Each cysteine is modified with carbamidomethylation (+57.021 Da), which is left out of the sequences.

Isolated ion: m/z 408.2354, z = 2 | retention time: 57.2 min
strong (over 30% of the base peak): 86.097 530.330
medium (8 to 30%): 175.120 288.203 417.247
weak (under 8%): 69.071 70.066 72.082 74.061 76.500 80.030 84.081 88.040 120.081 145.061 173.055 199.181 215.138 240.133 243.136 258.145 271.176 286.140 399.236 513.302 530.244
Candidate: DGILEIR (prob. 0.95)
Modified residues: none | Calculated mass: 814.4549 Da | Cleavages seen: 5 of 6 | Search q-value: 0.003
Peak annotations:
- y1 +R, 175.120
- y2 +I, 288.203
- y3 +E, 417.247
- y4 +L, 530.330
- b2 +DG, 173.055
- b3 +I, 286.140
- y2-NH3, 271.176
- y3-H2O, 399.236
- y4-NH3, 513.302
- a1, 88.040
- a2, 145.061
- a3, 258.145
- internal LE-CO, 215.138
- internal LE, 243.136
- imm. L/I, 86.097

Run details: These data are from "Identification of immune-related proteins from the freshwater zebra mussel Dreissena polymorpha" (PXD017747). Species sampled: Dreissena polymorpha. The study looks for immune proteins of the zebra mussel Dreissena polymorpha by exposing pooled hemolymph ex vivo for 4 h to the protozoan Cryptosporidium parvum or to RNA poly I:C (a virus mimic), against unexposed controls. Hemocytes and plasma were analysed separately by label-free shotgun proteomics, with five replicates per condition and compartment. Protein cleavage by trypsin. The instrument in this experiment was Q Exactive HF.